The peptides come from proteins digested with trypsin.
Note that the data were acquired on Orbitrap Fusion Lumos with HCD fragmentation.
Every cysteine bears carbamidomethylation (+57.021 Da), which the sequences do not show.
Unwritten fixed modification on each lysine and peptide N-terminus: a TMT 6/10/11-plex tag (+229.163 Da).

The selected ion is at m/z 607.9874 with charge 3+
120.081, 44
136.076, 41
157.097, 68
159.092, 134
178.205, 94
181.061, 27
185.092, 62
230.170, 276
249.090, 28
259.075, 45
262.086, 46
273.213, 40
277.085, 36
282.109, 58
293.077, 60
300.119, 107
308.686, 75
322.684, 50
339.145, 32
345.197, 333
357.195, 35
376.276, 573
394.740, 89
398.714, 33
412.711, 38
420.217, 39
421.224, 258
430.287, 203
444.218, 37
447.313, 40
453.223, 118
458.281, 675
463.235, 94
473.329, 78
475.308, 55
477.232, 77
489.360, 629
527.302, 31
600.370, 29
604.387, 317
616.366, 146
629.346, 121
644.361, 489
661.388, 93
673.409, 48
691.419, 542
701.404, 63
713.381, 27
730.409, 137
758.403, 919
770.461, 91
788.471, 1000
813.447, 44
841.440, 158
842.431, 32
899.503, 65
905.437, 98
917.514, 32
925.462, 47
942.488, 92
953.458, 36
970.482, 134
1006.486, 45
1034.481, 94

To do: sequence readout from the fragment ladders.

The precursor at m/z 607.9874 with charge 3+ has a neutral mass of 1820.940 Da.

y ladder, read from the C-terminal end, beginning with water plus a proton (19.018):
y1 376.276: +357.258 = K(+229.16)
y2 489.360: +113.084 = L/I
y3 604.387: +115.027 = D
y4 691.419: +87.032 = S
y5 788.471: +97.052 = P
y6 917.514: +129.043 = E
The whole peptide (MH+) lies 904.43 above the last y ion, matching a stretch of undetermined residues

b series, read from the N-terminus, beginning at a proton (1.007):
b1 345.197: +344.190 = D with the terminal +229.16
b2 458.281: +113.084 = L/I
b3 644.361: +186.080 = W
b4 758.403: +114.042 = N
b5 905.437: +147.034 = M(+15.99)
b6 1034.481: +129.044 = E

The match is the peptide DIWNM[+15.9949]EPSDLK. Its calculated mass is 1820.938 Da. Note that the steps do not separate L from I.

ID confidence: 0.99
Peak labels:
376.276	y1
489.360	y2
604.387	y3
691.419	y4
788.471	y5
394.740	y5++
917.514	y6
345.197	b1
458.281	b2
644.361	b3
758.403	b4
905.437	b5
1034.481	b6
673.409	y4-H2O
770.461	y5-H2O
899.503	y6-H2O
841.440	b5-CH4SO
970.482	b6-CH4SO
430.287	a2
616.366	a3
730.409	a4
1006.486	a6
157.097	internal-PS-CO
185.092	internal-PS
249.090	internal-M[+15.9949]E-CO
259.075	internal-M[+15.9949]E-H2O
262.086	internal-NM[+15.9949]
277.085	internal-M[+15.9949]E
282.109	internal-PSD-H2O
300.119	internal-PSD
159.092	Imm-W
230.170	cleaved tag